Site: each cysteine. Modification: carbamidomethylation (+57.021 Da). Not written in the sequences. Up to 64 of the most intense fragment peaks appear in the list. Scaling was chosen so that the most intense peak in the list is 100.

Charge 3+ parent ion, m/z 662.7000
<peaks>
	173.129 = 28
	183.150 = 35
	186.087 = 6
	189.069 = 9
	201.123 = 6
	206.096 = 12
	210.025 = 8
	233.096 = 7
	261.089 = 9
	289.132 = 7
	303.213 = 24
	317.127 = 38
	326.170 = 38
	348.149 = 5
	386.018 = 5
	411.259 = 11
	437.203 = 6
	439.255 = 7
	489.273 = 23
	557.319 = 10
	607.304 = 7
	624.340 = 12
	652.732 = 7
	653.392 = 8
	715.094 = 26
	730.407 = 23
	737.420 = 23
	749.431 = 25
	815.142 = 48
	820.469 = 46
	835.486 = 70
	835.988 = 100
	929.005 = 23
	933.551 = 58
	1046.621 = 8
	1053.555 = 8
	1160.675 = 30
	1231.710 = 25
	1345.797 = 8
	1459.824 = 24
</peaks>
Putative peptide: MGQPIDIANIIAFLADRK (prob. 99%)
Mods: none
Monoisotopic mass: 1985.0768 Da
Precursor error: +0.7 ppm
Bonds covered: 11 of 17
Residues the ladder does not order: M1-G2, P4-I5, D6-I7, F13-L14, A15-D16, R17-K18
Identified fragments:
mz,ion
303.213,y2
489.273,y4
749.431,y6
820.469,y7
933.551,y8
1046.621,y9
1160.675,y10
1231.710,y11
1459.824,y13
730.407,y13^2+
835.486,y15^2+
189.069,b2
317.127,b3
1053.555,b10
289.132,a3
186.087,internal-GQ
326.170,internal-PID
439.255,internal-PIDI
835.988,y15^2+ 13C

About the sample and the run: The sample analysed here came from Caenorhabditis elegans. Sample conditions: material: whole worms; extract: tryptic digest of worm lysate. The digestion used trypsin. The peptides were measured on Q Exactive.